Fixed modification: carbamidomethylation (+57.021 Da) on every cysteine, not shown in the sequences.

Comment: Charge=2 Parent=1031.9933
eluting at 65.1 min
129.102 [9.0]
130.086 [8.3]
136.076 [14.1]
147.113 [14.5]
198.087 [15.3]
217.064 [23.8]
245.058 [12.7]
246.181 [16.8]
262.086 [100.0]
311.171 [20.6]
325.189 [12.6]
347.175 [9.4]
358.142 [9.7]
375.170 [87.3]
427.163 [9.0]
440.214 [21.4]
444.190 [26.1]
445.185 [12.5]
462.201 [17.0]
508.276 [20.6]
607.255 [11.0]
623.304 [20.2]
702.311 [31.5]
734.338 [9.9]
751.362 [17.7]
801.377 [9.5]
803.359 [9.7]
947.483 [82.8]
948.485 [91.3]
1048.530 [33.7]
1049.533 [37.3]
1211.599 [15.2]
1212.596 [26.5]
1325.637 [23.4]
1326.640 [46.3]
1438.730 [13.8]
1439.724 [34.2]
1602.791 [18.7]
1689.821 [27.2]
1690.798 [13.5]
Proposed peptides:
1. M[Oxidation]NLSYLNYTPVQDFDVK	0.99
Mods: oxidation on M1; Intensity explained: 78%; Cleavages seen: 13 of 16; Neutral mass: 2061.972 Da; Order not shown by the fragments: M1-N2, P10-V11, F14-D15
Annotation:
129.102  y1-H2O
130.086  y1-NH3
136.076  imm Y
147.113  y1
198.087  b2-CH4SO
245.058  b2-NH3
246.181  y2
262.086  b2
311.171  b3-CH4SO
325.189  internal PVQ
347.175  a3
358.142  b3-NH3
375.170  b3
440.214  internal PVQD
444.190  b4-H2O
462.201  b4
508.276  y4
607.255  b5-H2O
623.304  y5
702.311  internal PVQDFD
734.338  y6-NH3
751.362  y6
947.483  y8
948.485  y8 13C
1048.530  y9
1049.533  y9 13C
1211.599  y10
1325.637  y11
1438.730  y12

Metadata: The digesting enzyme was trypsin. Fragmentation was carried out by HCD, with Orbitrap Exploris 480 as the instrument.